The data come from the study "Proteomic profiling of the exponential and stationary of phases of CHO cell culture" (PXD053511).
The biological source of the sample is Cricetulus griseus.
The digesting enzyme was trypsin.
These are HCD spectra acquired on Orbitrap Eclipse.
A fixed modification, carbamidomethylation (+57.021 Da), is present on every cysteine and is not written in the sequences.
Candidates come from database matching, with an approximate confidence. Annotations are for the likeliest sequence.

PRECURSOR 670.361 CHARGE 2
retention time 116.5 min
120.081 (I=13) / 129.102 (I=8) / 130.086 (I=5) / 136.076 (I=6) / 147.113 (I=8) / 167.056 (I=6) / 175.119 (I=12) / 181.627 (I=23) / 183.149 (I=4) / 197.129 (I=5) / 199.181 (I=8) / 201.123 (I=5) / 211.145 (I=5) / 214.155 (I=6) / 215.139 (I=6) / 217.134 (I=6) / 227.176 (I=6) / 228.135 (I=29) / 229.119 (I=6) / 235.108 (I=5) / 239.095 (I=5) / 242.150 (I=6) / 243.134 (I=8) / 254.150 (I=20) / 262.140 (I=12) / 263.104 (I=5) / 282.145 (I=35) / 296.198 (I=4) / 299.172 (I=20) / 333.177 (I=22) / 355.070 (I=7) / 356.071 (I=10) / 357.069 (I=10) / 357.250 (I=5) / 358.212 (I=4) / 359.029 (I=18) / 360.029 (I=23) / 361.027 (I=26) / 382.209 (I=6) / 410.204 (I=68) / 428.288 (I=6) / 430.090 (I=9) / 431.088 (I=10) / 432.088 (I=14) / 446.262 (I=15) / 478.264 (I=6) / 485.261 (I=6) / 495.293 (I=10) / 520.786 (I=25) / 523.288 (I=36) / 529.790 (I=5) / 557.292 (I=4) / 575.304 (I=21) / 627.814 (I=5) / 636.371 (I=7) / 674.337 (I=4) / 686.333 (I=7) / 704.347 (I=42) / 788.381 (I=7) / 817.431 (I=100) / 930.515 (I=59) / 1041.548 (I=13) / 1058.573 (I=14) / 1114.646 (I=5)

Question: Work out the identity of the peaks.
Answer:
y1 147.11
y2 262.14
y3 333.18
y4 446.26
y5 575.30
y6 704.35
y7 817.43
y8 930.52
y9 1058.57
y9++ 529.79
b3 282.15
b4 410.20
b5 523.29
b6 636.37
y1-H2O 129.10
y1-NH3 130.09
y5-H2O 557.29
y6-H2O 686.33
y9-NH3 1041.55
y9-H2O++ 520.79
a3 254.15
a4 382.21
a5 495.29
int IL-CO 199.18
int QI-CO 214.16
int LE-CO 215.14
int IL 227.18
int VQ 228.14
int QI 242.15
int LE 243.13
int AVQ 299.17
int ILEE 485.26

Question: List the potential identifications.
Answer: (-17.03)-QAVQILEELADK
Confidence in the match: 99%

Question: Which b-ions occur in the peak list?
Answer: b3, b4, b5 and b6.

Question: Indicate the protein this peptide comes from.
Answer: Endophilin-A2 (Sh3gl1, A0A061I2T1), residues 228 to 239 (shared; other genes: 1).

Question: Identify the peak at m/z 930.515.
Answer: The peak at m/z 930.515 belongs to y8, i.e. the last 8 residues (ILEELADK), charge 1+.

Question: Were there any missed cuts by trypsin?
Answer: Missed cleavages: none.